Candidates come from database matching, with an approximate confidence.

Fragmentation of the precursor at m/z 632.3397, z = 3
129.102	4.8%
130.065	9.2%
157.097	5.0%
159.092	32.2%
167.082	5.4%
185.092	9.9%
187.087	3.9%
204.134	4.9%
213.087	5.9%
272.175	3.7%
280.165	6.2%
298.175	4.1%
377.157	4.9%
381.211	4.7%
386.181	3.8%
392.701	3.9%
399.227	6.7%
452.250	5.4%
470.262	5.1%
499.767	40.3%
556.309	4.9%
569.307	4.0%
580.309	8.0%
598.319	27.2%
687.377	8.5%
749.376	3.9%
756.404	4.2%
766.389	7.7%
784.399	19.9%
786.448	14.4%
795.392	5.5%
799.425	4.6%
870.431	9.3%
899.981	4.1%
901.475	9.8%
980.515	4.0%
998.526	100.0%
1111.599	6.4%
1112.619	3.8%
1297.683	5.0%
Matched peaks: y2 (204.134), y6 (687.377), y7 (786.448), y8 (901.475), y9 (998.526), y9^2+ (499.767), y10^2+ (556.309), y11 (1297.683), y14^2+ (799.425), b2 (185.092), b3 (298.175), b4 (399.227), b5 (470.262), b6 (598.319), b7 (784.399), y1-18 (129.102), y5-17 (569.307), y9-18 (980.515), b2-18 (167.082), b3-18 (280.165), b4-18 (381.211), b5-18 (452.250), b6-18 (580.309), b7-18 (766.389), a2 (157.097), a7 (756.404), PD internal (213.087), AQW internal (386.181), Imm-W (159.092)
Hits:
  PSLTAQWLPDVTRPEGK (firm, 99%)
PTMs: none; Formula: C85H135N23O26; Explained intensity: 86%; Cleavages seen: 11 of 16; Protein's organism: Homo sapiens; Neutral mass: 1893.997 Da; Residues whose order the peaks leave open: P1-S2, T12-E15, G16-K17

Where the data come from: Species sampled: Homo sapiens. Ion dissociation was performed by HCD.